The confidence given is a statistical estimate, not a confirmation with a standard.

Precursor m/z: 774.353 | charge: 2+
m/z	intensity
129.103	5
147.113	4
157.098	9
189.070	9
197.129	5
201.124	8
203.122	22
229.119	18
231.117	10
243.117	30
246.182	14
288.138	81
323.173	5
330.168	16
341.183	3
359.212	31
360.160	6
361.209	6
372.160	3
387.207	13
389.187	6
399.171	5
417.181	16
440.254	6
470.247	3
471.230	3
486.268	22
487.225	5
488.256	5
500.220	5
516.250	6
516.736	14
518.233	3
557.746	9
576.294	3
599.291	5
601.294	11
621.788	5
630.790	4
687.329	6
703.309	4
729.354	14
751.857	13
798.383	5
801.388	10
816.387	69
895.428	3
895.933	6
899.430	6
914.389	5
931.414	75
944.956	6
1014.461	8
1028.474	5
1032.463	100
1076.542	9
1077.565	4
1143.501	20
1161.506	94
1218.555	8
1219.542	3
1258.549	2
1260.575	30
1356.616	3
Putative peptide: VGMVETN[Deamidated]SQDRPVD (confidence 99%)
Modifications: deamidation on N7 | Formula: C62H102N18O26S | Share of listed intensity explained: 80% | Bond coverage: 10 of 13 | Protein match: Peptidyl-prolyl cis-trans isomerase-like 1 (PPIL1, Q9Y3C6) | Location: 142-155 | Precursor neutral mass: 1546.691 Da
Identified fragments: 330.168 [y3], 486.268 [y4], 601.294 [y5], 729.354 [y6], 816.387 [y7], 931.414 [y8], 1032.463 [y9], 516.736 [y9^2+], 1161.506 [y10], 1260.575 [y11], 630.790 [y11^2+], 157.098 [b2], 288.138 [b3], 387.207 [b4], 516.250 [b5], 1218.555 [b11], 798.383 [y7-H2O], 914.389 [y8-NH3], 1014.461 [y9-H2O], 1143.501 [y10-H2O], 621.788 [y11-H2O^2+], 599.291 [b6-H2O], 129.103 [a2], 359.212 [a4], 488.256 [a5], 189.070 [internal GM], 197.129 [internal PV], 201.124 [internal VE-CO], 203.122 [internal MV-CO], 229.119 [internal VE], 231.117 [internal MV], 360.160 [internal MVE], 417.181 [internal GMVE], 487.225 [internal SQDR]

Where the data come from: The sample material stems from Homo sapiens. These are HCD spectra.